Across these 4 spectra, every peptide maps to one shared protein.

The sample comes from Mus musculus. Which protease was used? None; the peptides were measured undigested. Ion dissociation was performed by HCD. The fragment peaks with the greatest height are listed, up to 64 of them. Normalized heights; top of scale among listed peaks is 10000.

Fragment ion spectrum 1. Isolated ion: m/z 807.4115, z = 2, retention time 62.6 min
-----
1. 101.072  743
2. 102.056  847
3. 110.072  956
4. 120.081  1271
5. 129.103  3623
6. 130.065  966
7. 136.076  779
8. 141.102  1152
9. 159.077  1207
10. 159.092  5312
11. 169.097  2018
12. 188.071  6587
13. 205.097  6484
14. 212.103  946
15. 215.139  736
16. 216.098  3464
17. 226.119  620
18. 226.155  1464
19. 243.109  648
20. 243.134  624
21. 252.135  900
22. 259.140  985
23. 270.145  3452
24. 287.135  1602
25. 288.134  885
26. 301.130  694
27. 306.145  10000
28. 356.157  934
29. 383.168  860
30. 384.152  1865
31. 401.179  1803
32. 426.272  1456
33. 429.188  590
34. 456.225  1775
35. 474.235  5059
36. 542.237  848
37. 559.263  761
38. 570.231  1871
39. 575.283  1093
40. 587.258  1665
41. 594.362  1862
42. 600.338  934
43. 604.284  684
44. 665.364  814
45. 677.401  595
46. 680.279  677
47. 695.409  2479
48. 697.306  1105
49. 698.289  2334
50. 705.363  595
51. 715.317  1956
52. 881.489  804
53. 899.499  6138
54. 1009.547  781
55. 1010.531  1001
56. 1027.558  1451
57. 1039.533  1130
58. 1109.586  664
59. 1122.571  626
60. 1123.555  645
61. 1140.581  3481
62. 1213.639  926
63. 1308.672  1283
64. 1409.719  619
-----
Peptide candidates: {"TGGANWQPKVTPATW": "firm, 99%"}
Peak assignments: Imm-Q = 101.072, internal-PA-CO = 141.102, b2 = 159.077, Imm-W = 159.092, internal-PA = 169.097, y1 = 205.097, b3 = 216.098, internal-QP = 226.119, internal-PK = 226.155, internal-GAN = 243.109, internal-TPA-H2O = 252.135, a4 = 259.140, internal-TPA = 270.145, b4 = 287.135, y2-H2O = 288.134, internal-NW = 301.130, y2 = 306.145, b5-H2O = 383.168, b5-NH3 = 384.152, b5 = 401.179, internal-PKVT = 426.272, internal-NWQ = 429.188, y4-H2O = 456.225, y4 = 474.235, a6 = 559.263, b6-NH3 = 570.231, y5 = 575.283, b6 = 587.258, internal-PKVTPA = 594.362, b7-H2O = 697.306, b7-NH3 = 698.289, b14^2+ = 705.363, b7 = 715.317, y8-H2O = 881.489, y8 = 899.499, y9-H2O = 1009.547, y9-NH3 = 1010.531, y9 = 1027.558, b10 = 1039.533, b11-H2O = 1122.571, b11-NH3 = 1123.555, b11 = 1140.581, y10 = 1213.639, b13 = 1308.672, b14 = 1409.719

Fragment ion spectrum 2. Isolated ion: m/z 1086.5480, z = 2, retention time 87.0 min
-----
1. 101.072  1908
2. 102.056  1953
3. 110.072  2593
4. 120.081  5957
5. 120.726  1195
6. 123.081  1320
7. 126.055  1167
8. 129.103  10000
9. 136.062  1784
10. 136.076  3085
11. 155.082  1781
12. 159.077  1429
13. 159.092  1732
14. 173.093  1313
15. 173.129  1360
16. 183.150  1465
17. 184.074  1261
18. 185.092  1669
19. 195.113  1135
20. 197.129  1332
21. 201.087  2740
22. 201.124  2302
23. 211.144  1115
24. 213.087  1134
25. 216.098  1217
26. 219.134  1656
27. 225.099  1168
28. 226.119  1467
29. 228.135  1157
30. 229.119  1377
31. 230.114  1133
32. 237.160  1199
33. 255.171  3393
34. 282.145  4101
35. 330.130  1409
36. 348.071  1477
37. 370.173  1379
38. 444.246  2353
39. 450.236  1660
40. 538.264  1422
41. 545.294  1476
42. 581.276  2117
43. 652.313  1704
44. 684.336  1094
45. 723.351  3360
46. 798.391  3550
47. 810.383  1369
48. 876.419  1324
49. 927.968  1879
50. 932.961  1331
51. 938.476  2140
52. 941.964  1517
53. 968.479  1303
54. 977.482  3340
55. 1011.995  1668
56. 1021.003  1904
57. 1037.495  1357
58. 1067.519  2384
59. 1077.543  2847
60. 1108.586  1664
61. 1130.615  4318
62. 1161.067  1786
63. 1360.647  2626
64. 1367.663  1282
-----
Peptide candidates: {"PPSPAMAASKGLGSDLDSSLASL": "firm, 99%"}
Peak assignments: b2 = 195.113, y2-H2O = 201.124, y2 = 219.134, internal-GLG = 228.135, internal-AAS = 230.114, b3 = 282.145, b5 = 450.236, b6 = 581.276, b7 = 652.313, b15^2+ = 684.336, b8 = 723.351, b17^2+ = 798.391, b9 = 810.383, b19-H2O^2+ = 876.419, b20-H2O^2+ = 932.961, b10 = 938.476, b20^2+ = 941.964, b21-H2O^2+ = 968.479, b21^2+ = 977.482, b22-H2O^2+ = 1011.995, b22^2+ = 1021.003, p-H2O^2+ = 1077.543, b12 = 1108.586, b15 = 1367.663

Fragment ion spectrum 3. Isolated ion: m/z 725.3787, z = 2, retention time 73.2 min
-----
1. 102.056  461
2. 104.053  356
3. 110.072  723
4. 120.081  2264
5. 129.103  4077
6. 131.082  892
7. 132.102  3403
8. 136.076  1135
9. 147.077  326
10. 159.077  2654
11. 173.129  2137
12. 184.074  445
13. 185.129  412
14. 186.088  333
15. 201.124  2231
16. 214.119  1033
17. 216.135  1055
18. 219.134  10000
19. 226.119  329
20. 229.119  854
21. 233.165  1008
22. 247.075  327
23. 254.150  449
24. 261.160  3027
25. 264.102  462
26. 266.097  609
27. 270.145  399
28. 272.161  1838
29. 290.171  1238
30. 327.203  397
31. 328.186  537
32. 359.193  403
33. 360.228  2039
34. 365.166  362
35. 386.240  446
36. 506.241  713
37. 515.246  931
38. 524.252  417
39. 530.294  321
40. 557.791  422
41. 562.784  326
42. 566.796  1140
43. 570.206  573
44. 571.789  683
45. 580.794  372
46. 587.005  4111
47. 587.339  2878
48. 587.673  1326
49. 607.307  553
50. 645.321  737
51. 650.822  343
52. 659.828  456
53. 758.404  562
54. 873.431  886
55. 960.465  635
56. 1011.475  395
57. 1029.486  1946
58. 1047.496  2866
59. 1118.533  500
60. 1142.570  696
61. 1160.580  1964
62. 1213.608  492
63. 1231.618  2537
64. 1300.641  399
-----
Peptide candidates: {"SKGLGSDLDSSLASL": "firm, 99%"}
Peak assignments: internal-AS-CO = 131.082, y1 = 132.102, internal-AS = 159.077, internal-LA = 185.129, y2-H2O = 201.124, b2 = 216.135, y2 = 219.134, internal-DL = 229.119, y3-H2O = 272.161, y3 = 290.171, internal-SSLA = 359.193, b4 = 386.240, b11-H2O^2+ = 515.246, b11^2+ = 524.252, b6 = 530.294, b12-H2O^2+ = 571.789, b12^2+ = 580.794, b13-H2O^2+ = 607.307, b7 = 645.321, b14-H2O^2+ = 650.822, b14^2+ = 659.828, b8 = 758.404, b9 = 873.431, b10 = 960.465, b11-H2O = 1029.486, b11 = 1047.496, b12-H2O = 1142.570, b12 = 1160.580, b13-H2O = 1213.608, b13 = 1231.618, b14-H2O = 1300.641

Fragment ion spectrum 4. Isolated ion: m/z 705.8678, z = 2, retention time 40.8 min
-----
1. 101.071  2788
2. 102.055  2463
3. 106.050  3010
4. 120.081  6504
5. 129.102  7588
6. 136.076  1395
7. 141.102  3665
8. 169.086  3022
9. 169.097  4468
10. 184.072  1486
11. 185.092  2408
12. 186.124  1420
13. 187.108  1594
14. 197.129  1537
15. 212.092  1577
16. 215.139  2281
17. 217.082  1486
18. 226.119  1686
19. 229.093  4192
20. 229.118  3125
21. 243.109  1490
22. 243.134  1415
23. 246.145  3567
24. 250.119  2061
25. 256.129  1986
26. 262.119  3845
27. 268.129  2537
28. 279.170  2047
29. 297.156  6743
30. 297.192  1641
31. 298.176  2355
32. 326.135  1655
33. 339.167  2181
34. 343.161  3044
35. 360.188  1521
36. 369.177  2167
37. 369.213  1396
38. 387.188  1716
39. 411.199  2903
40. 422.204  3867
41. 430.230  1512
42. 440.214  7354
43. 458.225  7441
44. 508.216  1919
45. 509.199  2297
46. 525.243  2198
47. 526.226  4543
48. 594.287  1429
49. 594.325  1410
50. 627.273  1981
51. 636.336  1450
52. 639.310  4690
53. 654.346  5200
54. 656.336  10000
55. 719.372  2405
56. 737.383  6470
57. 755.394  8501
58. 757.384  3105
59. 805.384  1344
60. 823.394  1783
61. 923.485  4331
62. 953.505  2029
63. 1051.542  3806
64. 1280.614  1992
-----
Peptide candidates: {"APSTTPVTPAQNNL": "firm, 99%"}
Peak assignments: Imm-Q = 101.071, a2 = 141.102, b2 = 169.097, internal-PS = 185.092, internal-PV = 197.129, internal-NN = 229.093, y2-NH3 = 229.118, internal-QN = 243.109, y2 = 246.145, b3 = 256.129, internal-PAQ = 297.156, internal-TPV = 298.176, b4-H2O = 339.167, y3-NH3 = 343.161, y3 = 360.188, internal-VTPA = 369.213, internal-PSTT = 387.188, internal-PAQN = 411.199, a5 = 430.230, b5-H2O = 440.214, b5 = 458.225, internal-PAQNN = 525.243, internal-PVTPAQ = 594.325, b7-H2O = 636.336, y6-NH3 = 639.310, b7 = 654.346, y6 = 656.336, b8-H2O = 737.383, b8 = 755.394, y7 = 757.384, b10 = 923.485, y9 = 953.505, b11 = 1051.542

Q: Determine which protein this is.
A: Clathrin coat assembly protein AP180 (Snap91, Q61548).

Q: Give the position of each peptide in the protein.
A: APSTTPVTPAQNNL (677-690), PPSPAMAASKGLGSDLDSSLASL (740-762), SKGLGSDLDSSLASL (748-762), TGGANWQPKVTPATW (788-802).

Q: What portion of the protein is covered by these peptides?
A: The coverage comes to 52 of 901 residues, or 6%.